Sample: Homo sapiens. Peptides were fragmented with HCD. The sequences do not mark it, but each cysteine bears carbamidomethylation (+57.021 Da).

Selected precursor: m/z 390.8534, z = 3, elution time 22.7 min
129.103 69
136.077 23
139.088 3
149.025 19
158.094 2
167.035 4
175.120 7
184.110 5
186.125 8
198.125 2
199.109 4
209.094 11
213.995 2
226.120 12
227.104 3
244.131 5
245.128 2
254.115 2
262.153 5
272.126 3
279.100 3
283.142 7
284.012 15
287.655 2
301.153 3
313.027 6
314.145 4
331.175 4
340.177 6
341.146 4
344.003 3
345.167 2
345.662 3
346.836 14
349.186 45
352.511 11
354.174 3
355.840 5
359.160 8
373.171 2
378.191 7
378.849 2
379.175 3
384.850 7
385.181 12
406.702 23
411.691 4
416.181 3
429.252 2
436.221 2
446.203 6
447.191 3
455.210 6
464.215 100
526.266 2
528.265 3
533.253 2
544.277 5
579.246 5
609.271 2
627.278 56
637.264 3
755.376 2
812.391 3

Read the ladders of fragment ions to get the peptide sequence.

A precursor at m/z 390.8534 with charge 3+ means a neutral mass of 1169.538 Da.

y series read C-terminus first; origin at water plus a proton (19.018):
y1 175.120: +156.102 = R
y2 262.153: +87.033 = S
y3 349.186: +87.033 = S
y4 464.215: +115.029 = D
y5 627.278: +163.063 = Y
y6 755.376: +128.098 = K
y7 812.391: +57.015 = G
Gap between the last y ion and the whole peptide (MH+): 358.15 = residues not identified by this step

Reading the b ions from the N-terminus, with a proton (1.007) as the start:
b2 244.131: +243.124 = a gap consistent with D + K, or R + S
b3 359.160: +115.029 = D
b4 416.181: +57.021 = G
b5 544.277: +128.096 = K

What the steps support is {243.124}DGKYDSSR; they leave the rest open.

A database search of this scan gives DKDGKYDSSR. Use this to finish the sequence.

243.124 Da is DK, whose residues add up to 243.122.
Its calculated mass is 1169.531 Da, and the precursor gives 1169.538.

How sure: 0.99
Fragment matches: 175.120 is y(1) +R | 262.153 is y(2) +S | 349.186 is y(3) +S | 464.215 is y(4) +D | 627.278 is y(5) +Y | 314.145 is y(5)²⁺ | 755.376 is y(6) +K | 378.191 is y(6)²⁺ | 812.391 is y(7) +G | 406.702 is y(7)²⁺ | 528.265 is y(9)²⁺ +KD | 352.511 is y(9)³⁺ | 244.131 is b(2) +DK | 359.160 is b(3) +D | 416.181 is b(4) +G | 544.277 is b(5) +K | 354.174 is b(6)²⁺ +Y | 411.691 is b(7)²⁺ +D | 158.094 is y(1)-NH3 | 245.128 is y(2)-NH3 | 331.175 is y(3)-H2O | 446.203 is y(4)-H2O | 447.191 is y(4)-NH3 | 609.271 is y(5)-H2O | 455.210 is y(8)-H2O²⁺ | 226.120 is b(2)-H2O | 227.104 is b(2)-NH3 | 341.146 is b(3)-H2O | 526.266 is b(5)-H2O | 345.167 is b(6)-H2O²⁺ | 345.662 is b(6)-NH3²⁺ | 384.850 is parent-H2O³⁺ | 385.181 is parent-NH3³⁺ | 186.125 is int(GK) | 279.100 is int(YD) | 301.153 is int(KDG) | 429.252 is int(KDGK) | 136.077 is imm. Y